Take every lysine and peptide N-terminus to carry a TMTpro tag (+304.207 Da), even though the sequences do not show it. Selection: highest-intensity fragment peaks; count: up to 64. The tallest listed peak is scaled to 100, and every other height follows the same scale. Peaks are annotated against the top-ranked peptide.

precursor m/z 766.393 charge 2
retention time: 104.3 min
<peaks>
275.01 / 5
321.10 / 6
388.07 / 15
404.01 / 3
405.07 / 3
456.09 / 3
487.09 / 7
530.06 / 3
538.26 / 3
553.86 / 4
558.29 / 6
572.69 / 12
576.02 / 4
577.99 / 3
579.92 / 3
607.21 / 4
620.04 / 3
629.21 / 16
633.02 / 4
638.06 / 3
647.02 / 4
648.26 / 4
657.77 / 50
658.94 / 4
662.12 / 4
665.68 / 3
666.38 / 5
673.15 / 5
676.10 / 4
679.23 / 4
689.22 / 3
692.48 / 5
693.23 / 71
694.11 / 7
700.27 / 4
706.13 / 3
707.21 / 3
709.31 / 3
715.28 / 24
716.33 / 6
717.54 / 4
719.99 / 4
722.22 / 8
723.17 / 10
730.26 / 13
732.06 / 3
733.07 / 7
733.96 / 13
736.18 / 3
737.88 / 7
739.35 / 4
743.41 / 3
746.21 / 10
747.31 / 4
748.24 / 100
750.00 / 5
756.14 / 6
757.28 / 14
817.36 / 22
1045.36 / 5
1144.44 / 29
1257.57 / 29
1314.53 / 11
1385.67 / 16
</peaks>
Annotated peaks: 275.01 y3; 388.07 y4; 487.09 y5; 715.28 y7; 817.36 b4; 1045.36 b6; 1144.44 b7; 1257.57 b8; 1314.53 b9; 1385.67 b10; 757.28 precursor-H2O^2; 716.33 y7 iso1
Leading candidate: FDSYPMVLGAQ
Reliability: 99%
Molecular formula: C64[13C]7H107N13[15N]2O20S | Calculated monoisotopic mass: 1530.7713 Da | Backbone bonds with an ion: 6 of 10 | Neutral mass: 1530.771 Da | Specificity: one end was not made by the enzyme | Order not shown by the fragments: F1-Y4, P5-M6

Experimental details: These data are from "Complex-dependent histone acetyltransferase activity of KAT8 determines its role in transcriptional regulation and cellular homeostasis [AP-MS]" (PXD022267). In terms of species, the sample is from Homo sapiens. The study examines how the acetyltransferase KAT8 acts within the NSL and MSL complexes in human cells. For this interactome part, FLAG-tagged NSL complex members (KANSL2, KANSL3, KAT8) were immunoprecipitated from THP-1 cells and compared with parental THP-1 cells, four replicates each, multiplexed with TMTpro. The sample: strain: THP-1; material: cells, anti-FLAG immunoprecipitate; treatment: anti-FLAG pull-down; mixed bait: parental, FLAG-KANSL2, FLAG-KANSL3, FLAG-KAT8. The proteins were cleaved with trypsin. The fragmentation method was CID, and the measurements were made on Orbitrap Fusion Lumos. The fragment scans are low resolution (about ±0.5 m/z).